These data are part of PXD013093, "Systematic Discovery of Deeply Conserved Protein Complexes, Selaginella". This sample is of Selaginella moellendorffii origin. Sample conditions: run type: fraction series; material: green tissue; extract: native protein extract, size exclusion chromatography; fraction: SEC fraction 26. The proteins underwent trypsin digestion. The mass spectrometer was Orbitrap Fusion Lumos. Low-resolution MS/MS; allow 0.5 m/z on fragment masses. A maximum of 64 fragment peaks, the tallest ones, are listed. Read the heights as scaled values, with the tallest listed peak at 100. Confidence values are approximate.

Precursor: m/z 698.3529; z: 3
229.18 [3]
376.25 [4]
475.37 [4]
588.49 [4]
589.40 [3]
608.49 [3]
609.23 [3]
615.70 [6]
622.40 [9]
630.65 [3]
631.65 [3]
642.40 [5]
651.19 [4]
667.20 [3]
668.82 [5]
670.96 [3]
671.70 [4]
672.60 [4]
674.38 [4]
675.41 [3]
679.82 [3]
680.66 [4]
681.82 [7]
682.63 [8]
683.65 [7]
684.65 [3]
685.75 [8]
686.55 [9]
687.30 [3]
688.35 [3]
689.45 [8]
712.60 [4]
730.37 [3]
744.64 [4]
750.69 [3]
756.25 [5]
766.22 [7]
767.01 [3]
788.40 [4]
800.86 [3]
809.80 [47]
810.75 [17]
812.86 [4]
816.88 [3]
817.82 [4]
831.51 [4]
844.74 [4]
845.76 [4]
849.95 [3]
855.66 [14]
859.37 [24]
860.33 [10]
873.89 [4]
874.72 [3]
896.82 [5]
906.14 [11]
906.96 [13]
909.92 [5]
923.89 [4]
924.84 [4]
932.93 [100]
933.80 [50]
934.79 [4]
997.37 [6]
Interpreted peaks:
mz,ion
809.80,y_15++
859.37,y_16++ +V
932.93,y_17++ +F
622.40,y_17+++
229.18,b_2 +VE
376.25,b_3 +F
475.37,b_4 +V
Matches:
1. VEFVSETAGLYLADDGHLR with an M+1 precursor (more likely than not)
Measured neutral mass: 2092.037 Da (M+1 peak)